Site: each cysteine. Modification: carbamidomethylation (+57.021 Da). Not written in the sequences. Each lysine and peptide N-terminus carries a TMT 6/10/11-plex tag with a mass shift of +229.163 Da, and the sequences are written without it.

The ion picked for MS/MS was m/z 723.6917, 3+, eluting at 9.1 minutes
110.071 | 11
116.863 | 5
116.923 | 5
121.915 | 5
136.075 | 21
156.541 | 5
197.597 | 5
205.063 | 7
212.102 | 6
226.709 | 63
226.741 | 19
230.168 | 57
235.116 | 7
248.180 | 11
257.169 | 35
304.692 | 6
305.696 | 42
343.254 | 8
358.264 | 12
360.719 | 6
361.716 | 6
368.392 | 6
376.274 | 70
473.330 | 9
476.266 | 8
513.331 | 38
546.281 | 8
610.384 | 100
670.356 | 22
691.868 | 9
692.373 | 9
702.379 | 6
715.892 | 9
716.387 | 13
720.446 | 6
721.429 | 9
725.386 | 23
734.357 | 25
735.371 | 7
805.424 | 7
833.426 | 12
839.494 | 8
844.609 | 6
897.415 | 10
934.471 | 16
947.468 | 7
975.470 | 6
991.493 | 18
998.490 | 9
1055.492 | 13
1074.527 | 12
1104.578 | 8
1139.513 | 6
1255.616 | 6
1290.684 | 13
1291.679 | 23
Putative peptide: M[Oxidation]VEEYTGM[Oxidation]QTQPHK - firm, 99%
PTMs: oxidation on M1 and oxidation on M8
Molecular formula: C87[13C]8H151N21[15N]2O30S2
Error: -5.3 ppm
Matched intensity: 62%
Cleavages seen: 8 of 13
Residues whose order the peaks leave open: M1-V2, T6-G7, M8-Q9, T10-Q11
Explained peaks:
imm. H: 110.07
imm. Y: 136.08
internal GM[Oxidation]: 205.06
intact tag: 230.17
internal PH: 235.12
y2^2: 257.17
y3^2: 305.70
y1-H2O: 358.26
y1: 376.27
b2: 476.27
y2: 513.33
y3: 610.38
b4-CH4SO: 670.36
y4-NH3: 721.43
b4: 734.36
b4+i: 735.37
b5-CH4SO: 833.43
y5: 839.49
b5: 897.42
b6-CH4SO: 934.47
b7-CH4SO: 991.49
b7: 1055.49
y9-NH3: 1255.62

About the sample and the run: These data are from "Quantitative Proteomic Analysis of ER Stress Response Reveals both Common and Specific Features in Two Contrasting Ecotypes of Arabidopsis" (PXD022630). The sample comes from Arabidopsis thaliana. For digestion, trypsin was used. Instrument used: Q Exactive. Fragmentation used: HCD.